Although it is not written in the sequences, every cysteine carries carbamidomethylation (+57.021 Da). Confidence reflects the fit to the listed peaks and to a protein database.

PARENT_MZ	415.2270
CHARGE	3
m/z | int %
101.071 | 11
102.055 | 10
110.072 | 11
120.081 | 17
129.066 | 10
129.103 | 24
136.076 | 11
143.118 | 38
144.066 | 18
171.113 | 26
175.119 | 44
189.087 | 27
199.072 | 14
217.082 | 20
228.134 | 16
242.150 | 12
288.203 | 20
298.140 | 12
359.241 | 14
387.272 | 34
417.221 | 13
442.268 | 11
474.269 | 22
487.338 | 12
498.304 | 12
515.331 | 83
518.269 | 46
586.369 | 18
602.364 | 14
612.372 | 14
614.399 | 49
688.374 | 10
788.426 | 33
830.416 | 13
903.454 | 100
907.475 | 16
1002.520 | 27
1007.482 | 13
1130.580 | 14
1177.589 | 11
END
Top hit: LGAVDGEDAIRK
Probability correct: 99%
Elemental formula: C52H90N16O19 | Mass error: +1.9 ppm | From protein: Uncharacterized protein (Tb03.48K5.60, Q582S6) | Location: 129-140
Ions assigned: immonium E at 102.055, y1-H2O at 129.103, a2 at 143.118, b2 at 171.113, GAV internal at 228.134, b3 at 242.150, y4 at 487.338, y5 at 602.364, y7 at 788.426, y8 at 903.454, y9 at 1002.520, y11 at 1130.580

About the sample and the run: organism=Trypanosoma brucei. Sample conditions: material: cells; time: bloodstream form. Protease for the digest: trypsin. Instrument used: Q Exactive. Fragment m/z values are singly charged equivalents where a charge could be assigned, and as recorded otherwise.